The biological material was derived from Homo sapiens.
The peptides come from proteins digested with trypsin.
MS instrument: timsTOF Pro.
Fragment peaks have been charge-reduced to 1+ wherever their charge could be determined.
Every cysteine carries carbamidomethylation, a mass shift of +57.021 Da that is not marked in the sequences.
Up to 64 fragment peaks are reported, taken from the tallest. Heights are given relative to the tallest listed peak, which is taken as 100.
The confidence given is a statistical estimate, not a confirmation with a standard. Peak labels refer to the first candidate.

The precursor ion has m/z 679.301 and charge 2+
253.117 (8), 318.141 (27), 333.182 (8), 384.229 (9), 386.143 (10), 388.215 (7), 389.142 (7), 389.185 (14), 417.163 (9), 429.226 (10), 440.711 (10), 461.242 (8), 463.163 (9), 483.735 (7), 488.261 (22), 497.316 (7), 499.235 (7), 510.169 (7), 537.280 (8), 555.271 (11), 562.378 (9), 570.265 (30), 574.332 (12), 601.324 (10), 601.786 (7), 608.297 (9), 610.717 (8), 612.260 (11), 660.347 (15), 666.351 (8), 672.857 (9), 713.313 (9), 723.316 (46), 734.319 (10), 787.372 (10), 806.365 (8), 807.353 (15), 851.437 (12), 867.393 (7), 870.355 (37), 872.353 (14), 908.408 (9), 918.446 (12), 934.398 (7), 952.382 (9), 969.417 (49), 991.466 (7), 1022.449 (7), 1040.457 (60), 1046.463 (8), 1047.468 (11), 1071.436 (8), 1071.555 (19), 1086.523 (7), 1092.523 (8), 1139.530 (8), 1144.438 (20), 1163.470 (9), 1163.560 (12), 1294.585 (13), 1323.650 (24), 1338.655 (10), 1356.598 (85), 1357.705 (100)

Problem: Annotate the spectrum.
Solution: y6 at 608.297; y7 +D at 723.316; y8 +M(+15.99) at 870.355; y9 +V at 969.417; y10 +A at 1040.457; y11 +V at 1139.530; y11++ at 570.265; b4 at 389.185; b5 +V at 488.261; b9 at 952.382; y4-H2O at 388.215; y10-H2O at 1022.449

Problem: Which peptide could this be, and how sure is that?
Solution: SMVAVM(+15.99)DSDTTGK
Match probability: 0.99

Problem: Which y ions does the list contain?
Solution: y6, y7, y8, y9, y10 and y11.